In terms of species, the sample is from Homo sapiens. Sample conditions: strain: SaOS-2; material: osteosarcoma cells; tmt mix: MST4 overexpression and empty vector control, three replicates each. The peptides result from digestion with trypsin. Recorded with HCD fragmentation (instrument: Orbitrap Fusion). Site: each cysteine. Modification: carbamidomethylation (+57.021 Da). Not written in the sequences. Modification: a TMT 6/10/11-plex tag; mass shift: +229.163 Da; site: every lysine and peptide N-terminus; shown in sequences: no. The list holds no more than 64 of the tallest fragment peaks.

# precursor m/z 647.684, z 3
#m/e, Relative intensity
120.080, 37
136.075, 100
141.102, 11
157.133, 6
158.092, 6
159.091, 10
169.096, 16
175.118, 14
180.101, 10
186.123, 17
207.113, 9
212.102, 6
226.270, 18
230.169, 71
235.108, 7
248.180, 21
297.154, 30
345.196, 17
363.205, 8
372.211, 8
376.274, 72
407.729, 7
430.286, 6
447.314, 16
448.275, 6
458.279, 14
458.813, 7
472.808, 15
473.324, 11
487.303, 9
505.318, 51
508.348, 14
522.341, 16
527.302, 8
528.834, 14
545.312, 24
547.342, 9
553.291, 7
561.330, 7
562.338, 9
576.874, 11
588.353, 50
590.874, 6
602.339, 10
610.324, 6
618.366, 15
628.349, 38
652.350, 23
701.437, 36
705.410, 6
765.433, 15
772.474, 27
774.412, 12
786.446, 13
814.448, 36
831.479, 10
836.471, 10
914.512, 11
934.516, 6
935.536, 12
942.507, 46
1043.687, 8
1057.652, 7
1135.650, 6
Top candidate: DLSTPAQYALM[Oxidation]EK, confident
Modified residues: oxidation on M11 | Share of listed intensity explained: 64% | Protein match: Ras-related protein Rab-34 (RAB34, Q9BZG1) | Stretches of unproven order: T4-A6
Marked peaks: 136.075 -> imm. Y | 141.102 -> internal PA-CO | 169.096 -> internal PA | 207.113 -> internal YA-CO | 230.169 -> intact tag | 235.108 -> internal YA | 297.154 -> internal PAQ | 345.196 -> b1 | 376.274 -> y1 | 430.286 -> a2 | 458.279 -> b2 | 487.303 -> y2-H2O | 505.318 -> y2 | 527.302 -> b3-H2O | 545.312 -> b3 | 588.353 -> y3-CH4SO | 628.349 -> b4-H2O | 652.350 -> y3 | 701.437 -> y4-CH4SO | 765.433 -> y4 | 772.474 -> y5-CH4SO | 814.448 -> b6 | 836.471 -> y5 | 914.512 -> a7 | 935.536 -> y6-CH4SO | 942.507 -> b7